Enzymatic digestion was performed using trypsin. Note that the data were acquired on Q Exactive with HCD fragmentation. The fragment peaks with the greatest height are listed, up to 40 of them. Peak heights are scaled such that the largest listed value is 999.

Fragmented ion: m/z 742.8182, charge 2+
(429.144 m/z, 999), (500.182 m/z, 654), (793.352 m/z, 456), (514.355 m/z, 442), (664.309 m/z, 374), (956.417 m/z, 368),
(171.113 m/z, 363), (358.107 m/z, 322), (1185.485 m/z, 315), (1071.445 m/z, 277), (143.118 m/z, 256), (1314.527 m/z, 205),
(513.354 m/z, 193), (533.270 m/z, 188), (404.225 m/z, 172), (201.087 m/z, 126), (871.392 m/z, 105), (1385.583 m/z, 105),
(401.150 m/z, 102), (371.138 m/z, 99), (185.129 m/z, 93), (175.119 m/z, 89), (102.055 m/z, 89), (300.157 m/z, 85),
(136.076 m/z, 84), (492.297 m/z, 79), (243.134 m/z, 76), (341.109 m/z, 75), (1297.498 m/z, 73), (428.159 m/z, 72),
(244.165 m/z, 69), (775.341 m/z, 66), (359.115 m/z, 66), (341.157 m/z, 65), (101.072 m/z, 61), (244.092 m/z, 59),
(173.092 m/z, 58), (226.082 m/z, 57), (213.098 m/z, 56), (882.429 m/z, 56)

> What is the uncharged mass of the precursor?
It is 1483.622 Da, since (m/z − 1.00728) × 2 gives that value.

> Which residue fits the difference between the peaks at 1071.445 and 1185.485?
Delta = 114.040; match: asparagine (N) (residue mass 114.043).

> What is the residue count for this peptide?
Its length is 12 residues.

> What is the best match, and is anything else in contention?
VAENDYEMETQR [99%]

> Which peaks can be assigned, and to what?
793.352 -> y6; 664.309 -> y5; 956.417 -> y7; 171.113 -> b2; 1185.485 -> y9; 1071.445 -> y8; 143.118 -> a2; 1314.527 -> y10; 533.270 -> y4; 404.225 -> y3; 201.087 -> int(AE); 175.119 -> y1; 102.055 -> E immonium; 300.157 -> b3; 136.076 -> Y immonium; 1297.498 -> y10-NH3; 775.341 -> y6-H2O; 101.072 -> Q immonium; 244.092 -> int(EN); 173.092 -> int(AE-CO); 226.082 -> int(EN-H2O)

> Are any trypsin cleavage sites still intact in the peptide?
None present.

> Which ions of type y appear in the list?
y1, y3, y4, y5, y6, y7, y8, y9 and y10.